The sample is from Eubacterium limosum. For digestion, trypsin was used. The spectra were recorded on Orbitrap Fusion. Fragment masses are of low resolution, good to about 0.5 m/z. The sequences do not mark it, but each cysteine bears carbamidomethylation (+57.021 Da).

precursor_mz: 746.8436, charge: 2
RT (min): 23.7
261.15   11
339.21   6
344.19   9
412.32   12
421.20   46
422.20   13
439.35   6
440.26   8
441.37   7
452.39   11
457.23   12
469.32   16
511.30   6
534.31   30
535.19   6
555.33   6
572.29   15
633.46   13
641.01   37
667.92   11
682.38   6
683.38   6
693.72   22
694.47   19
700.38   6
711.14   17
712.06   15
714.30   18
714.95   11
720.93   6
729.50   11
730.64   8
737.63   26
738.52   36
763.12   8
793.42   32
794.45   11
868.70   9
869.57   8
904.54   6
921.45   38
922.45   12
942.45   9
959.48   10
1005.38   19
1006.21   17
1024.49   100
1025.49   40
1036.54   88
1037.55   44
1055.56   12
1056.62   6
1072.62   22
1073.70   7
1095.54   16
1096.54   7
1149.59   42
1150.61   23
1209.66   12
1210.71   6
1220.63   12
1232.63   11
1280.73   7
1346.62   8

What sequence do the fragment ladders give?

The precursor ion (m/z 746.8436, charge 2+) has a neutral mass of 1491.673 Da.

For the y series, read from the C-terminus and start from water plus a proton (19.018):
y? 261.15: +242.13 = a gap (could be E + L/I, or K/Q + N, in either order)
y? 421.20: +160.05 = C(+57.02)
y? 534.31: +113.11 = L/I
y? 633.46: +99.15 = V
y? 793.42: +159.96 = C(+57.02)
y? 921.45: +128.03 = K/Q
y? 1036.54: +115.09 = D
y? 1149.59: +113.05 = L/I
y? 1220.63: +71.04 = A
Step from the last y ion to MH+: 272.05 = a stretch of undetermined residues

Reading the b ions from the N-terminus, with a proton (1.007) as the start:
b? 344.19: +343.18 = a stretch of undetermined residues
b? 457.23: +113.04 = L/I
b? 572.29: +115.06 = D
b? 700.38: +128.09 = K/Q
b? 959.48: +259.10 = a gap (could be C(+57.02) + V, or K/Q + M, in either order)
b? 1072.62: +113.14 = L/I
b? 1232.63: +160.01 = C(+57.02)
b? 1346.62: +113.99 = possibly N, or G + G
Whole peptide (MH+, less water) minus the last b ion: 128.05 = K/Q

That gives (272.05 Da)ALD(K/Q)CVLC(113.99 Da)(K/Q); these steps do not settle the rest. Each L may be isoleucine.

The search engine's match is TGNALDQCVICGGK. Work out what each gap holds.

- TGN: calculated 272.112, observed 272.05
- GG: calculated 114.043, observed 113.99
Calculated mass 1491.681 Da; observed 1491.673 Da.

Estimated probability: 0.90
Explained peaks: 261.15 y3; 344.19 b4; 421.20 y4; 422.20 y4 isotope; 439.35 b5-H2O; 440.26 b5-NH3; 457.23 b5; 534.31 y5; 535.19 y5 isotope; 555.33 b6-NH3; 572.29 b6; 633.46 y6; 667.92 y12++; 682.38 b7-H2O; 683.38 b7-NH3; 700.38 b7; 793.42 y7; 794.45 y7 isotope; 904.54 y8-NH3; 921.45 y8; 922.45 y8 isotope; 942.45 b9-NH3; 959.48 b9; 1036.54 y9; 1037.55 y9 isotope; 1055.56 b10-NH3; 1056.62 b10-NH3 isotope; 1072.62 b10; 1073.70 b10 isotope; 1149.59 y10; 1150.61 y10 isotope; 1220.63 y11; 1232.63 b11; 1346.62 b13